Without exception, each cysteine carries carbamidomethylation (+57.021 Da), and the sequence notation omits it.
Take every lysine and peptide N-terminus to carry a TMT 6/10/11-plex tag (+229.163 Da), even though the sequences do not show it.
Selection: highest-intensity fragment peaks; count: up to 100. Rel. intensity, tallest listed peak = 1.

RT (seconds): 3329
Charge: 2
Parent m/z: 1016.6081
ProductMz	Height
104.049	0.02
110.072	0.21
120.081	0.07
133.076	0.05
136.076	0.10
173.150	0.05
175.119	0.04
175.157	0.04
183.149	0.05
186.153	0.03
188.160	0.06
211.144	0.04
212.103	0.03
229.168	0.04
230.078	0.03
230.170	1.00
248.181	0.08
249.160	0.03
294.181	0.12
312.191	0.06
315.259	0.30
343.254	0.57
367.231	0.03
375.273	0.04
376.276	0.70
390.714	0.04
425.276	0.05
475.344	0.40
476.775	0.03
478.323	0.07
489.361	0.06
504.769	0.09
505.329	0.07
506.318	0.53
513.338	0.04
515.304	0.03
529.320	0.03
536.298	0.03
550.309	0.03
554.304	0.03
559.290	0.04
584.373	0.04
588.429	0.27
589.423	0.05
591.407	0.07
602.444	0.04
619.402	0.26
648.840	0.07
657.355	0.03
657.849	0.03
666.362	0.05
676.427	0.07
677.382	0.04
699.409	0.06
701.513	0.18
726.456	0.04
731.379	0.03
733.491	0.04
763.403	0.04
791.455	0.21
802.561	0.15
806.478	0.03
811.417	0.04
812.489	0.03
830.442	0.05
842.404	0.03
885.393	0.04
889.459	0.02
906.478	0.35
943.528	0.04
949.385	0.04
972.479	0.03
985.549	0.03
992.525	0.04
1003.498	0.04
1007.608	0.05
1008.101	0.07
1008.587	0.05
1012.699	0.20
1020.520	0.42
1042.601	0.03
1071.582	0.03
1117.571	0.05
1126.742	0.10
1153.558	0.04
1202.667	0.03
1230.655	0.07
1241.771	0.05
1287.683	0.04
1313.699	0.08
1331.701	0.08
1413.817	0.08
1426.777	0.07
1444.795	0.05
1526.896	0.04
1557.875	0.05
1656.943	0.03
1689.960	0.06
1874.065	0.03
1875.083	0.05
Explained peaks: 376.276 -> y1+, 475.344 -> y2+, 588.429 -> y3+, 701.513 -> y4+, 802.561 -> y5+, 1012.699 -> y7+, 1126.742 -> y8+, 1241.771 -> y9+, 1413.817 -> y11+, 1526.896 -> y12+, 1689.960 -> y13+, 343.254 -> b1+, 506.318 -> b2+, 619.402 -> b3+, 676.427 -> b4+, 791.455 -> b5+, 906.478 -> b6+, 1020.520 -> b7+, 1117.571 -> b8+, 1230.655 -> b9+, 1331.701 -> b10+, 1444.795 -> b11+, 1557.875 -> b12+, 1656.943 -> b13+, 1003.498 -> b7-NH3+, 1313.699 -> b10-H2O+, 1426.777 -> b11-H2O+, 315.259 -> a1+, 478.323 -> a2+, 591.407 -> a3+, 992.525 -> a7+, 1202.667 -> a9+, 1007.608 -> precursor-H2O++, 1008.101 -> precursor-NH3++, 183.149 -> internal-PL-CO, 211.144 -> internal-PL, 212.103 -> internal-NP, 230.078 -> internal-DN, 294.181 -> internal-PLT-H2O, 312.191 -> internal-PLT, 425.276 -> internal-PLTL, 136.076 -> imm. Y, 230.170 -> intact tag
What it could be:
- IYIGDDNPLTLIVK: 99%
Modified residues: only the fixed ones; Elemental formula: C89[13C]8H160N18[15N]2O26; Error: -0.3 ppm; Matched intensity: 74%; Bonds covered: 13 of 13; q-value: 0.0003; Species: Homo sapiens; Order taken from the database: none

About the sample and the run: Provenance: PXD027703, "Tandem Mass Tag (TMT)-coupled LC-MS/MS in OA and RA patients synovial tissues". The sample under study is from Homo sapiens. Experimental condition: run type: fraction series; material: synovial tissue; mixed groups: rheumatoid arthritis pools and osteoarthritis pools; extract: high pH reversed-phase peptide fraction. Digestion: trypsin. Spectra were acquired by HCD fragmentation; the instrument was Q Exactive.